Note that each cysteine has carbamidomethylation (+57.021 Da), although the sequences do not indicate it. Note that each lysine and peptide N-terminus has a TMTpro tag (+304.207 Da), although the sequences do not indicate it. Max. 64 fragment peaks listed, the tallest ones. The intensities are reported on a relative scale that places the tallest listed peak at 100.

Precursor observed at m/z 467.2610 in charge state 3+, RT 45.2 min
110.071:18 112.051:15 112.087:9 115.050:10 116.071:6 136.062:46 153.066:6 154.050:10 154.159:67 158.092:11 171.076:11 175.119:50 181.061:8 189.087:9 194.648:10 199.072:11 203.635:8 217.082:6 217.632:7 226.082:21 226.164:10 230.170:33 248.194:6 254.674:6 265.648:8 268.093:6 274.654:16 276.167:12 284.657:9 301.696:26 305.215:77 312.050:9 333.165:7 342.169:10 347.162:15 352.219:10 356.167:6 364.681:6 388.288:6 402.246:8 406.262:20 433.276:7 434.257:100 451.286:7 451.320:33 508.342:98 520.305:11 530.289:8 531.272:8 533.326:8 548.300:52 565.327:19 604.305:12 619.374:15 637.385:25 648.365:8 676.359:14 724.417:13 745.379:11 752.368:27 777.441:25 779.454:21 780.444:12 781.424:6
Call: ENQSEGK (firm)
Molecular formula: C46[13C]14H100N12[15N]4O21
Theoretical neutral mass: 1398.7600 Da
Cleavages seen: 6 of 6
Species: Homo sapiens
Fragment matches: y1++ 226.164; y2++ 254.674; intact tag 305.215; a1 406.262; b1 434.257; y1 451.320; y2 508.342; a2 520.305; b2-H2O 530.289; b2-NH3 531.272; b2 548.300; y3-H2O 619.374; y3 637.385; a3 648.365; b3 676.359; y4 724.417; b4-H2O 745.379

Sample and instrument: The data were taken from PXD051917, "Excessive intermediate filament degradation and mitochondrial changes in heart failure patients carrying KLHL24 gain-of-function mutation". The sample derives from Homo sapiens. The study asks how a gain-of-function mutation in the ubiquitin ligase adaptor KLHL24 causes heart failure. It compares patient-derived induced pluripotent stem cell cardiomyocytes carrying the mutation with gene-repaired isogenic controls by TMT proteomics, and patient left ventricle tissue with control tissue by label-free proteomics. Peptides were generated by digestion with trypsin. Tandem mass spectra were obtained on Orbitrap Exploris 480 by means of HCD fragmentation.